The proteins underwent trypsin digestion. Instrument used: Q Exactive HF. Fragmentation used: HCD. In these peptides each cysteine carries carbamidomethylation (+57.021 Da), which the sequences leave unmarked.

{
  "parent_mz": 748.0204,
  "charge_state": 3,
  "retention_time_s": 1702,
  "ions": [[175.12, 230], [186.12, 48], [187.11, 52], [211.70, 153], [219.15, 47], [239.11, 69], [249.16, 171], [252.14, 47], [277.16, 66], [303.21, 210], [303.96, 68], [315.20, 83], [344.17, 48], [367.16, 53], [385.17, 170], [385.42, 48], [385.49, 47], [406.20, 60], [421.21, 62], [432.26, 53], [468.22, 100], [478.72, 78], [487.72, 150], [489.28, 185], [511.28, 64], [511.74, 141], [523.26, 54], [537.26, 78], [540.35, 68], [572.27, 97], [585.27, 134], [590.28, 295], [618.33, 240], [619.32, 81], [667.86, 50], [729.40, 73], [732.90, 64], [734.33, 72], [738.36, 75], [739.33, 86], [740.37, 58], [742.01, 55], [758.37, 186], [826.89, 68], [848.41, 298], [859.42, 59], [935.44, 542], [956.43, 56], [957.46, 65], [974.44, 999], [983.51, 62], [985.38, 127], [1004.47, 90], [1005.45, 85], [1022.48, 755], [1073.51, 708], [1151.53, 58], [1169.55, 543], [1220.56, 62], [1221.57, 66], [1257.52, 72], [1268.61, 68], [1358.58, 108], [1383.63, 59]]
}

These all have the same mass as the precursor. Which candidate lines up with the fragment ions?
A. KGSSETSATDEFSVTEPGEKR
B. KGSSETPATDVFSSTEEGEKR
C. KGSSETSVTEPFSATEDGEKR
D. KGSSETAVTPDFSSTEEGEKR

Answer: B
In terms of matched b and y ions, the counts are 7 for A, 25 for B, 7 for C and 18 for D.

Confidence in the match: almost certain
Assignments: 175.12 -> y1; 186.12 -> b2; 303.21 -> y2; 344.17 -> b7++; 385.17 -> int. PATD; 421.21 -> b9-H2O++; 432.26 -> y3; 468.22 -> y8++; 478.72 -> b10-H2O++; 487.72 -> b10++; 489.28 -> y4; 511.74 -> y9++; 537.26 -> b11++; 572.27 -> b6-H2O; 585.27 -> y10++; 590.28 -> b6; 618.33 -> y5; 734.33 -> y13-NH3++; 739.33 -> b15-H2O++; 740.37 -> b8-H2O; 742.01 -> precursor-H2O+++; 758.37 -> b8; 826.89 -> y15++; 848.41 -> y7; 859.42 -> b9; 935.44 -> y8; 956.43 -> b10-H2O; 974.44 -> b10; 1004.47 -> y9-H2O; 1005.45 -> y9-NH3; 1022.48 -> y9; 1073.51 -> b11; 1151.53 -> y10-H2O; 1169.55 -> y10; 1220.56 -> b12; 1221.57 -> b12 isotope; 1268.61 -> y11; 1383.63 -> y12